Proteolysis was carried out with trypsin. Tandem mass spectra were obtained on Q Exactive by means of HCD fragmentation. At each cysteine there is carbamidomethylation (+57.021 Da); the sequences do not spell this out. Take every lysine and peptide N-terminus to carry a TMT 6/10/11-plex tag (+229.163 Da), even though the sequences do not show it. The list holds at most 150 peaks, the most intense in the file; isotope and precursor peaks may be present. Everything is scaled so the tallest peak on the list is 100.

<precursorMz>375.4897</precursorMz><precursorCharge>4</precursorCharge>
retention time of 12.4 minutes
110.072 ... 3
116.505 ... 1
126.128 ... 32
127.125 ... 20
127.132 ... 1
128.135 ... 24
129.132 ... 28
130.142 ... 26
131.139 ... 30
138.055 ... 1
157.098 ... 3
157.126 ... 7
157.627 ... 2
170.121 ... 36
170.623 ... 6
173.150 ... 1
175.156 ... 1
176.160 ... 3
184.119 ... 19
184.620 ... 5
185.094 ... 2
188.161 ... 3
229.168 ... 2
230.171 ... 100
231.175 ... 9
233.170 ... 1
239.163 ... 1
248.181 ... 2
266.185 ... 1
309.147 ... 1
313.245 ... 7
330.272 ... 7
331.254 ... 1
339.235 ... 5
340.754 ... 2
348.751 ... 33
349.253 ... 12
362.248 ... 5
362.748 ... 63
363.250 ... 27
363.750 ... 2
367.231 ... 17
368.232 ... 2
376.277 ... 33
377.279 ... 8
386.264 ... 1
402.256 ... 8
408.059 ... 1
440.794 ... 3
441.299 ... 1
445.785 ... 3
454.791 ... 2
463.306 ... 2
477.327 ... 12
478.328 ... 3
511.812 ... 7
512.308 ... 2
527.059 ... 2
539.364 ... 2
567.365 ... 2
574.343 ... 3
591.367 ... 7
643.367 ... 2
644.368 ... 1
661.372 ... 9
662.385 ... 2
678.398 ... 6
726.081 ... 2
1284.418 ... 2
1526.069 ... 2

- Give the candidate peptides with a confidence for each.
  {"HKPSNTK": "secure"}

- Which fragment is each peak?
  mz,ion
110.072,immonium H
126.128,reporter
127.125,reporter
127.132,reporter
128.135,reporter
129.132,reporter
130.142,reporter
131.139,reporter
184.119,b1^2
184.620,b1^2 13C
230.171,cleaved tag
231.175,cleaved tag 13C
239.163,y2^2
339.235,a1
362.748,b2^2
363.250,b2^2 13C
363.750,b2^2 13C2
367.231,b1
368.232,b1 13C
445.785,b4-H2O^2
454.791,b4^2
477.327,y2
478.328,y2 13C
511.812,b5^2
574.343,y3-NH3
591.367,y3
661.372,y4-NH3
678.398,y4

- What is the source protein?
  Immunoglobulin gamma-1 heavy chain (P0DOX5), residues 206 to 212 (other genes whose proteins hold it: 4).

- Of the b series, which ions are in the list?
  b1, b2, b4 and b5.